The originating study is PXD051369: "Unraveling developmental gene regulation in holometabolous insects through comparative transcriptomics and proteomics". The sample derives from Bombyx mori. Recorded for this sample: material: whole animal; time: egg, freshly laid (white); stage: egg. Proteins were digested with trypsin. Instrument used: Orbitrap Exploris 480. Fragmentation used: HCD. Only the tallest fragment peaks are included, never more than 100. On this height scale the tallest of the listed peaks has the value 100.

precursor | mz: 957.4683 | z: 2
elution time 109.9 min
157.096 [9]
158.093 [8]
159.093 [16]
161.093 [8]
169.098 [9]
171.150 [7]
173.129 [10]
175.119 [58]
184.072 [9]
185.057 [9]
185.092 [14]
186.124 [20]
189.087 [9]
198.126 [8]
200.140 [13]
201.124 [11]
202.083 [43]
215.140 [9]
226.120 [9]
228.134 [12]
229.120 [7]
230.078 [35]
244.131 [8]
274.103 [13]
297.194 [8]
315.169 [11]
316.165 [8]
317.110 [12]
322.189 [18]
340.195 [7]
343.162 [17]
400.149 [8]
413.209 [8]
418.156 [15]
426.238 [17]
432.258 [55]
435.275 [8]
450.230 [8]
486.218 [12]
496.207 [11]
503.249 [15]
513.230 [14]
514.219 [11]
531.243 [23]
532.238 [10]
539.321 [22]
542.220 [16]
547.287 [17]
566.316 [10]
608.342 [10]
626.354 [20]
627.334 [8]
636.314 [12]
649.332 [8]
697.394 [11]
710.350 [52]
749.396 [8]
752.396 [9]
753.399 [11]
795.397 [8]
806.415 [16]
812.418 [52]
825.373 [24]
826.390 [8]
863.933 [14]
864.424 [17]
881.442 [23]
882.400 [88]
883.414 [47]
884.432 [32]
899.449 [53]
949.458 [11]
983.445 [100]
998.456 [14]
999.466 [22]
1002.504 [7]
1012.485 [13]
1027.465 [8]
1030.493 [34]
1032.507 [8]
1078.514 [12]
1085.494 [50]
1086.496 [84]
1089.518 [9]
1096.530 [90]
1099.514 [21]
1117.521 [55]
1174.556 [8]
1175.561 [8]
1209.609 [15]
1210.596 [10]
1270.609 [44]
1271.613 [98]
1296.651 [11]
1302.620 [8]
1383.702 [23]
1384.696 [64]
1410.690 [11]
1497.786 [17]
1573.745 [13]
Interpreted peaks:
- 175.119: y1+ +R
- 322.189: y2+ +F
- 435.275: y3+ +I
- 566.316: y4+ +M
- 752.396: y5+ +W
- 883.414: y6+ +M
- 998.456: y7+ +D
- 1085.494: y8+ +S
- 1271.613: y9+ +K[Carboxymethyl]
- 636.314: y9++
- 1384.696: y10+ +I
- 1497.786: y11+ +I
- 749.396: y11++
- 806.415: y12++ +N
- 189.087: b2+ +TS
- 158.093: y1-NH3+
- 400.149: b4-NH3+
- 513.230: b5-NH3+
- 812.418: b7-NH3+
- 899.449: b8-NH3+
- 450.230: b8-NH3++
- 161.093: a2+
- 159.093: immonium W
Interpretation: TSNNIIK[Carboxymethyl]SDMWMIFR 0.75; else none of these 0.25